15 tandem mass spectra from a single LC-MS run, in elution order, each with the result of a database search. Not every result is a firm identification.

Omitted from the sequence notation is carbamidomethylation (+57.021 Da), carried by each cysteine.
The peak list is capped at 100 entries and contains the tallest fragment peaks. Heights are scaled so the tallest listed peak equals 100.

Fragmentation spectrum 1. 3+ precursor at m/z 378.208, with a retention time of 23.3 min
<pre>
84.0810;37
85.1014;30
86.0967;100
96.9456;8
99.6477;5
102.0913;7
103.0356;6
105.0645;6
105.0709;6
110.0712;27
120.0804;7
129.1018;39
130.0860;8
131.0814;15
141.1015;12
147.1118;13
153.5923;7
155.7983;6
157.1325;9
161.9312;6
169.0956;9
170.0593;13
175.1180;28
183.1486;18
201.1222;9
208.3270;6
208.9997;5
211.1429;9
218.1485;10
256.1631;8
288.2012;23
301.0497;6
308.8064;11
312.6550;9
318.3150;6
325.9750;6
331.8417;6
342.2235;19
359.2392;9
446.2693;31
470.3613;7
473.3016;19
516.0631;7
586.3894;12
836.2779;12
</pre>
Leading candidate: VKECGLSALR
Match confidence: 0.70
Peak labels: 86.10 (immonium L/I) | 84.08 (immonium K-NH3) | 446.27 (y4) | 175.12 (y1) | 288.20 (y2) | 359.24 (y3) | 211.14 (b2-NH3)

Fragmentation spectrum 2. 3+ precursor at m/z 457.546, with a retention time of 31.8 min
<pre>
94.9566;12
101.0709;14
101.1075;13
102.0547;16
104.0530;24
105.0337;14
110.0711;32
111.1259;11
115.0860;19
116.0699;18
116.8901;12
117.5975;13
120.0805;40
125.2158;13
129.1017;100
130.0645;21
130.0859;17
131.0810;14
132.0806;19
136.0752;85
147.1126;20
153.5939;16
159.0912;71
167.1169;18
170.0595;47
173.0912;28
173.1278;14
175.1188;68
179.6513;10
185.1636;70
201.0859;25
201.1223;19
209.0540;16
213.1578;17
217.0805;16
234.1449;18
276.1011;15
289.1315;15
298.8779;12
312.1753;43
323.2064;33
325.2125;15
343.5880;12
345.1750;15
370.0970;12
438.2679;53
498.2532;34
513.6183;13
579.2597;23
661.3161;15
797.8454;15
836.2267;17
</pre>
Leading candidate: KMYGETYWHR
Match confidence: 0.65
Peak labels: 136.08 (immonium Y) | 159.09 (immonium W) | 175.12 (y1) | 312.18 (y2) | 498.25 (y3) | 110.07 (immonium H) | 104.05 (immonium M) | 102.05 (immonium E) | 661.32 (y4) | 101.11 (a1)

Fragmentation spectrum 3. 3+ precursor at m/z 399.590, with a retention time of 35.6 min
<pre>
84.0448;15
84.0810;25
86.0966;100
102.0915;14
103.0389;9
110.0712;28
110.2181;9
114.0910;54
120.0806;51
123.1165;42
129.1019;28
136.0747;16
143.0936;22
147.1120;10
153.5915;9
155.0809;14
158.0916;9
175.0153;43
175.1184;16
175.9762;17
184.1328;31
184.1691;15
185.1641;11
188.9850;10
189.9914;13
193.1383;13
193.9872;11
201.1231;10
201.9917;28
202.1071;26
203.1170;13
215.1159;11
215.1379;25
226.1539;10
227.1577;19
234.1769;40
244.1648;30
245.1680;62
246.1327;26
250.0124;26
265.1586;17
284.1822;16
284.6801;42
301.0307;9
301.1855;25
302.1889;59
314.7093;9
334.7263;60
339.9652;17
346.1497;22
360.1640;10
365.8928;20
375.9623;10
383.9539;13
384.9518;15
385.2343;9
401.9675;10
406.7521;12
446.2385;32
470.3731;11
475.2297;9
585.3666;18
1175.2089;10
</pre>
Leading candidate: no confident match

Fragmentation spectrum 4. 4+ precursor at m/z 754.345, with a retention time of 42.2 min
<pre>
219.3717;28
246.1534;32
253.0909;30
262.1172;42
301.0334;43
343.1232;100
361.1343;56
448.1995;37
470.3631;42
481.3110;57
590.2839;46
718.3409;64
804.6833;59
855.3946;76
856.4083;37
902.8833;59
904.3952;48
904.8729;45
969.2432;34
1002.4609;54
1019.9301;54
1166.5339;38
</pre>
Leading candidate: none found

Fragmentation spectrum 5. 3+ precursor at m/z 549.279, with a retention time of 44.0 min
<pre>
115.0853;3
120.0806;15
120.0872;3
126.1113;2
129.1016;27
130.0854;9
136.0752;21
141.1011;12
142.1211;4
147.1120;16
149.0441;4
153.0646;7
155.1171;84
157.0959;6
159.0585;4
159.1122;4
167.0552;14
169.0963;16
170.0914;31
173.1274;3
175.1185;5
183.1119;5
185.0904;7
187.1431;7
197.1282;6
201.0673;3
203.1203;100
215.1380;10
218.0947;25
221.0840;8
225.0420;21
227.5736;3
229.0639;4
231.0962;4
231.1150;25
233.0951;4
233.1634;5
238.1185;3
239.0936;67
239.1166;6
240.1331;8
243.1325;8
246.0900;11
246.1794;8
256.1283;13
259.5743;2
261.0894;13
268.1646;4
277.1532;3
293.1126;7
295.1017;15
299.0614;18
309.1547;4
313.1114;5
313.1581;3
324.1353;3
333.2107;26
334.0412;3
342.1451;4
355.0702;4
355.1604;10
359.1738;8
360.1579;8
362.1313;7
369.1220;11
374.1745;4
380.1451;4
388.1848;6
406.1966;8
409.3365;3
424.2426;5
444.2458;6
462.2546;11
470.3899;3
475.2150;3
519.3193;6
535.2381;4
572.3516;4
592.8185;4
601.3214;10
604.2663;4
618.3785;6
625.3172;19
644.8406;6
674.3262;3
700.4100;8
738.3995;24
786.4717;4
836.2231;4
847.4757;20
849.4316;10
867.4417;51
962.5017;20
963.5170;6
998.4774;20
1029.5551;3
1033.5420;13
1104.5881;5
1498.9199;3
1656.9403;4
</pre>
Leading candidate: not identified

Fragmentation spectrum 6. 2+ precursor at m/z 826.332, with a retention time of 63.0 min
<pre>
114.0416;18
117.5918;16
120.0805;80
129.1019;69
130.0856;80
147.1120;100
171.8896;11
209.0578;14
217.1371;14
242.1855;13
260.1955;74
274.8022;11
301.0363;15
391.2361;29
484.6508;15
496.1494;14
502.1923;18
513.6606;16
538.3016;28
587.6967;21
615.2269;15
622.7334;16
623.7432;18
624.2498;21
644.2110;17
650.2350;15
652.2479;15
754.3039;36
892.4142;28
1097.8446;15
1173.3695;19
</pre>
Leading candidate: unassigned

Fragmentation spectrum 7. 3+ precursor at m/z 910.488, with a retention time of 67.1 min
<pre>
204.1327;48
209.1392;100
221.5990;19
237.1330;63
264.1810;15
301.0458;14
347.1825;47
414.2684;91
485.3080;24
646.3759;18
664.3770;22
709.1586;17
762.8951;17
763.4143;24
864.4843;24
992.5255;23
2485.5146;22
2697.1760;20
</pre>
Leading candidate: unidentified

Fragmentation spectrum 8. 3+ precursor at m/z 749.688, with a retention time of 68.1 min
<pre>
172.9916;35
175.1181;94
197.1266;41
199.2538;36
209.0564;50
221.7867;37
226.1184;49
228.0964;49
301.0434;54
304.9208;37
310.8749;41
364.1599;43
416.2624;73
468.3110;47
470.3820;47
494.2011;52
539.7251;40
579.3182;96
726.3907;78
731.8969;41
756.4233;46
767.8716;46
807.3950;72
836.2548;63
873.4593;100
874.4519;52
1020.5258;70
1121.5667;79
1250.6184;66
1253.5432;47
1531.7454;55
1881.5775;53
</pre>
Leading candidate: unidentified

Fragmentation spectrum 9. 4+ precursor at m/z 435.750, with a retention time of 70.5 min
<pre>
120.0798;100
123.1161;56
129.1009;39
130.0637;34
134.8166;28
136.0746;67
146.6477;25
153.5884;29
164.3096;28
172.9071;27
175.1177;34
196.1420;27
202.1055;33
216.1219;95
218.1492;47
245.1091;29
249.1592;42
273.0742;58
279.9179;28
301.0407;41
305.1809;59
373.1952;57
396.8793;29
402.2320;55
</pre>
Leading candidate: none found

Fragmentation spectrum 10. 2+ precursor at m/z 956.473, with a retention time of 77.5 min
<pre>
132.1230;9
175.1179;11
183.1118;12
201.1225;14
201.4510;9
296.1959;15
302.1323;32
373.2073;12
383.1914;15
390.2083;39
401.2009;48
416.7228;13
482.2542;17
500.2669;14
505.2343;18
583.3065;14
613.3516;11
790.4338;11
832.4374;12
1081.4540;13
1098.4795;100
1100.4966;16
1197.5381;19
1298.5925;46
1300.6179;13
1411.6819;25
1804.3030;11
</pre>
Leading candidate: unknown
Some peaks fit a peptide that may have been co-isolated: VTEAVITVPAYFDDSQR [z=2] - 175.12 (y1) | 201.12 (b2) | 390.21 (y3) | 401.20 (b4) | 505.23 (y4) | 613.35 (b6) | 1098.48 (y9) | 1298.59 (y11) | 1411.68 (y12)

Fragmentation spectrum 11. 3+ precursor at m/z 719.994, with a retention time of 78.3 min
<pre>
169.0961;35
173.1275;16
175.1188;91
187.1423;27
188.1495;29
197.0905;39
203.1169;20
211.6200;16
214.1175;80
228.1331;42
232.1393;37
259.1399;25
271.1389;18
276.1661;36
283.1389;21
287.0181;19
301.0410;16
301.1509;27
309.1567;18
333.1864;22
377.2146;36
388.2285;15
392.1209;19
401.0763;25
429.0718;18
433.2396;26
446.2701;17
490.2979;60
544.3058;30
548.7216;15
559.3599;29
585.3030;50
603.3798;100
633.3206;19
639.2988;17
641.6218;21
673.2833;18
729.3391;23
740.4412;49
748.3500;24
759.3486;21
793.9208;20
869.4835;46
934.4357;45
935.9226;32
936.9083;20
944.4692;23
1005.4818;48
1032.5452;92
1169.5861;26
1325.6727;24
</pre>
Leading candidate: no confident match

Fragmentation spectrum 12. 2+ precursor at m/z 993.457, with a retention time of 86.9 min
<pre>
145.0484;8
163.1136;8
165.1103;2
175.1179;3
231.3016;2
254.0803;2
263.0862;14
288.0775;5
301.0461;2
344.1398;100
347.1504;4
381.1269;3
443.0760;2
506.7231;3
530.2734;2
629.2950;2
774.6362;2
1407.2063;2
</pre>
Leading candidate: unidentified

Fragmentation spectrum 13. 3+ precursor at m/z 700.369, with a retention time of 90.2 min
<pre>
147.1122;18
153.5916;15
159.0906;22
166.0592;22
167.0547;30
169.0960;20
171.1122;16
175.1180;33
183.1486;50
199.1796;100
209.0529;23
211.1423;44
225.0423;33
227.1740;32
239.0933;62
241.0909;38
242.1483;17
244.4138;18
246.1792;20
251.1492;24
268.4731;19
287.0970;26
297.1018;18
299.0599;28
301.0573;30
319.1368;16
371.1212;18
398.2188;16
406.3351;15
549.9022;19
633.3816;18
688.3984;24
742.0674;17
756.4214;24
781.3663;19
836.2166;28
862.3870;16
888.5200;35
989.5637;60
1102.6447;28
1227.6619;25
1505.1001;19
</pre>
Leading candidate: IINDGFNVYGIHFYSIVK
Match confidence: 0.40
Peak labels: 199.18 (a2) | 989.56 (y8-NH3) | 227.17 (b2) | 287.10 (internal-NDG) | 756.42 (y6) | 246.18 (y2) | 147.11 (y1) | 398.22 (internal-IHF)

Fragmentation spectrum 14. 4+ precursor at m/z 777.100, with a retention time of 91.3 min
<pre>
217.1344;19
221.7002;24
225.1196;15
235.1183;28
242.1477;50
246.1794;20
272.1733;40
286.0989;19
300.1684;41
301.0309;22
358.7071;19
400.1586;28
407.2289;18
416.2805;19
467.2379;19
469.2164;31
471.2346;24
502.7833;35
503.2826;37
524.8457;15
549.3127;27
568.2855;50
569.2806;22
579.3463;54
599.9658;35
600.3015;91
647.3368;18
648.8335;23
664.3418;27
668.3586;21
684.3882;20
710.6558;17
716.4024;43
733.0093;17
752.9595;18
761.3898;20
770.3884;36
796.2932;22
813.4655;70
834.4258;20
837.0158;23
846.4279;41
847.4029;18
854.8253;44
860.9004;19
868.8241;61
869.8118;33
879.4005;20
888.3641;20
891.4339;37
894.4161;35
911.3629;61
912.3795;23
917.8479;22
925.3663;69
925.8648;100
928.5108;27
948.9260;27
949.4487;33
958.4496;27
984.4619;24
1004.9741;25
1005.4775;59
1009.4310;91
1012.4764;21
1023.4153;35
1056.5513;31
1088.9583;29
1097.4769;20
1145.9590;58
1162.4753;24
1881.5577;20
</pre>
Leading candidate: not identified

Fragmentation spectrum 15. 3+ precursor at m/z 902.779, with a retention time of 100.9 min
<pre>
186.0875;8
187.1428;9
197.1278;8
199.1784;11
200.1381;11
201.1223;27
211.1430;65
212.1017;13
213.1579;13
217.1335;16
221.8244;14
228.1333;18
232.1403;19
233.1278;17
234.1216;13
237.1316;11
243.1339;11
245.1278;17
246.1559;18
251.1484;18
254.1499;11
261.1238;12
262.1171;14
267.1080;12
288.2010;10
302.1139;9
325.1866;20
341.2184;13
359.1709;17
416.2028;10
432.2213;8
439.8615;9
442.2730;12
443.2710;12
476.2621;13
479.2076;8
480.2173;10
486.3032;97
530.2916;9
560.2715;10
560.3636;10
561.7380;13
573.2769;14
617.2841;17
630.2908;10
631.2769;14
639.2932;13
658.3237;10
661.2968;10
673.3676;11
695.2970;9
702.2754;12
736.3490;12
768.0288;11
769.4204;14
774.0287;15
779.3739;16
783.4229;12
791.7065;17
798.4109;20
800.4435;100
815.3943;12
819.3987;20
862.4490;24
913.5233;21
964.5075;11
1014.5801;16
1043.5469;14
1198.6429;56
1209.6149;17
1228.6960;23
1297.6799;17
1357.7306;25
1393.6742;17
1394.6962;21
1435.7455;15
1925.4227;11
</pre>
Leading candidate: unknown

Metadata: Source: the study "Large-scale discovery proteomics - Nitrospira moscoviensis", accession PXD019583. Sample: Nitrospira moscoviensis. Conditions of this sample: run type: fraction series; strain: M-1; genome: NZ_CP011801.1; material: cells; medium: NOB mineral salts medium with nitrite; setting: membrane bioreactor, steady state; extract: soluble protein fraction, high pH reversed-phase fractionated; fraction: high pH fraction 8. Digestion enzyme: trypsin. The spectra were recorded on Q Exactive.